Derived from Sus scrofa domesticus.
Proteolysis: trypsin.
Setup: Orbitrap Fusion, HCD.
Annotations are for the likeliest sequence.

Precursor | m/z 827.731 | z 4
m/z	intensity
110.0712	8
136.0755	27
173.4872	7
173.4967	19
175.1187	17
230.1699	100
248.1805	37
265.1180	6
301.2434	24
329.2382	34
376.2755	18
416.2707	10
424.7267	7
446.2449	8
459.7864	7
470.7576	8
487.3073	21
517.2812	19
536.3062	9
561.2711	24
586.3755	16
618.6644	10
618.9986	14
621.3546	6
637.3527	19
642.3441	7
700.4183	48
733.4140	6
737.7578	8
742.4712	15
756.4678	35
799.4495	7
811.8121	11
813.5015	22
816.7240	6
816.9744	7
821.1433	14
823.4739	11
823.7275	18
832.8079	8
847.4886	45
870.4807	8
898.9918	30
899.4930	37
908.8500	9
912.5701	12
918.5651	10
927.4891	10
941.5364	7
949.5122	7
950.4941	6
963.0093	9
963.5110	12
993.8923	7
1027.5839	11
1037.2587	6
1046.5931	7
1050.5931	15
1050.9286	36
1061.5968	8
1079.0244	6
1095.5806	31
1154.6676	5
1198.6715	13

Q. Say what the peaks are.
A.
y1 376.28
y2 536.31
y3 637.35
y5 847.49
y8++ 733.41
y11++ 898.99
y13+++ 737.76
y15++ 1198.67
y15+++ 799.45
y21+++ 993.89
b1 329.24
b2 416.27
b3 487.31
b4 586.38
b5 700.42
b6 813.50
b7 912.57
b10 1154.67
b11++ 756.47
b17+++ 821.14
a1 301.24
prec-NH3++++ 823.47
internal PSFC(cam)TK(tmt) 950.49
cleaved tag 230.17
prec-NH3++++ 13C 823.73
y11++ 13C 899.49

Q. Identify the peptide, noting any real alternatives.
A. (tmt)-VSAVNIVGQGK(tmt)PSFC(cam)TK(tmt)PITC(cam)K(tmt) [high, 99%]

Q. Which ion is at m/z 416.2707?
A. The peak at m/z 416.2707 is assigned to b2, which represents the first 2 residues (VS), charge 1+.

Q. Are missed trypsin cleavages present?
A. None.

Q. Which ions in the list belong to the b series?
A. b1, b2, b3, b4, b5, b6, b7, b10, b11 and b17.